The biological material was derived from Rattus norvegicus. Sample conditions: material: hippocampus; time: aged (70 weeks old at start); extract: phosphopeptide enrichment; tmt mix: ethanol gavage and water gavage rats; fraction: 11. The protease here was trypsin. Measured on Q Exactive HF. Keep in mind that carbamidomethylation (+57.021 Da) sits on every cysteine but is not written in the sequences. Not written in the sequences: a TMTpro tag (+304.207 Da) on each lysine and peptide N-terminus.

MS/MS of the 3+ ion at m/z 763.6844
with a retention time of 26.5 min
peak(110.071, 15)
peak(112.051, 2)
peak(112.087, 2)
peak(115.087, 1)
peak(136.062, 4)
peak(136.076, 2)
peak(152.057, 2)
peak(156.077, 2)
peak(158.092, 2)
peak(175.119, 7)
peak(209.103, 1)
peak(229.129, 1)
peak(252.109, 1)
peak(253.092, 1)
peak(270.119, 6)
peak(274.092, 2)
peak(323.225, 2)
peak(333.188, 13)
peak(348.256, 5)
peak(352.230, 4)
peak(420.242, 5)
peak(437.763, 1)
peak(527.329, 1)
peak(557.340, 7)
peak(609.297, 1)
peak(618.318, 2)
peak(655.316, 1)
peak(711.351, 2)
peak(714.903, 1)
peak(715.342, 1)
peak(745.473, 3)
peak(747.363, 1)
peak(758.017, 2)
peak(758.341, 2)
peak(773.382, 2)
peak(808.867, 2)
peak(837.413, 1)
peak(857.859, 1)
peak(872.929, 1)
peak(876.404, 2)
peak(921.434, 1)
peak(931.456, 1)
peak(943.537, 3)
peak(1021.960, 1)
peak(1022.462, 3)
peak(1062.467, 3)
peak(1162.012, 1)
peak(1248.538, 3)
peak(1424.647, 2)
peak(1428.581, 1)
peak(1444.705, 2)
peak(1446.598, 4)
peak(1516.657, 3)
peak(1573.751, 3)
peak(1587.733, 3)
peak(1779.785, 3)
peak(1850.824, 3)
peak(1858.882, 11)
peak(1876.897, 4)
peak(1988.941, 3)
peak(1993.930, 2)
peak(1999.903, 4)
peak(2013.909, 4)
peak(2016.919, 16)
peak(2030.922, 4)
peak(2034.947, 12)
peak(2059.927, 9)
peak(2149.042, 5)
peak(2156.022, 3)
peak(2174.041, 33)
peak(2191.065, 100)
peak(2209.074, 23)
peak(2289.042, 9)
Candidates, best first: {"QRRES[+79.9663]GEGEEEVADSAR": "secure"}
Modifications: phosphorylation on S5
Error: -1.8 ppm
Bond coverage: 11 of 16
From protein: Leucine rich repeat containing 47 (Lrrc47, F1LT49)
Position in protein: 309-325
Explained peaks: 175.119 [y1+] | 333.188 [y3+] | 618.318 [y6+] | 747.363 [y7+] | 876.404 [y8+] | 1062.467 [y10+] | 1248.538 [y12+] | 745.473 [b3+] | 437.763 [b4++] | 921.434 [b13++] | 1022.462 [b15++] | 158.092 [y1-NH3+] | 229.129 [y2-NH3+] | 1446.598 [y14-H3PO4+] | 943.537 [b5-H3PO4+] | 1444.705 [b10-H3PO4+] | 1573.751 [b11-H3PO4+] | 1858.882 [b14-H3PO4+] | 2016.919 [b16-H3PO4+] | 758.017 [parent-NH3+++] | 2289.042 [parent+] | 112.087 [immonium R-NH3]